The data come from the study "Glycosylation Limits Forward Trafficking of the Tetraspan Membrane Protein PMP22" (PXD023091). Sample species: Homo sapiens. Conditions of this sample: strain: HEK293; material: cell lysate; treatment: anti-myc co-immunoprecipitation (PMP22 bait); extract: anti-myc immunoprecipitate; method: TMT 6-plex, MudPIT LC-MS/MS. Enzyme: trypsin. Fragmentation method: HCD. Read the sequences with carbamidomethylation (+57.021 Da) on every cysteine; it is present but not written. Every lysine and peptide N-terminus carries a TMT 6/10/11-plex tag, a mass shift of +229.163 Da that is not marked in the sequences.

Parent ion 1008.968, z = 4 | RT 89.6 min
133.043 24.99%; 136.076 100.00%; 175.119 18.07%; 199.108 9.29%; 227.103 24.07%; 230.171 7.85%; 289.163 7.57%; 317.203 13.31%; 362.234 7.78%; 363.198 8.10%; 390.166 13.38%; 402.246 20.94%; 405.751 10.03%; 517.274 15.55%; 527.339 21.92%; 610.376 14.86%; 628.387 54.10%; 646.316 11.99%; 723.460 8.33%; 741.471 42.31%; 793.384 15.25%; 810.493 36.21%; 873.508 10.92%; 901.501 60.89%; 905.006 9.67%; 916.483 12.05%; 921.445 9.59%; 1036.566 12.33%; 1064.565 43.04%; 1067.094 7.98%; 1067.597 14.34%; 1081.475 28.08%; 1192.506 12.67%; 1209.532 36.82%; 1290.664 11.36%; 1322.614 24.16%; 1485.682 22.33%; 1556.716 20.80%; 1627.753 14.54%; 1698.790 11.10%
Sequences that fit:
1. SPLTICYPEYTGSNTYEEAAAYIQCQFEDLNR (99%)
Theoretical neutral mass: 4031.8396 Da
From protein: Guanine nucleotide-binding protein G(i) subunit alpha-3 (GNAI3, P08754)
Location: 281-312
Organism: Homo sapiens
Measured neutral mass: 4031.843 Da
Peak annotations:
175.119	y1
289.163	y2
402.246	y3
517.274	y4
646.316	y5
793.384	y6
921.445	y7
1081.475	y8
1209.532	y9
1322.614	y10
1485.682	y11
1556.716	y12
1627.753	y13
1698.790	y14
317.203	b1
527.339	b3
628.387	b4
741.471	b5
901.501	b6
1064.565	b7
1290.664	b9
1192.506	y9-NH3
610.376	b4-H2O
723.460	b5-H2O
873.508	a6
1036.566	a7
199.108	internal-PE-CO
227.103	internal-PE
390.166	internal-YPE
133.043	imm(C(cam))
136.076	imm(Y)
230.171	intact tag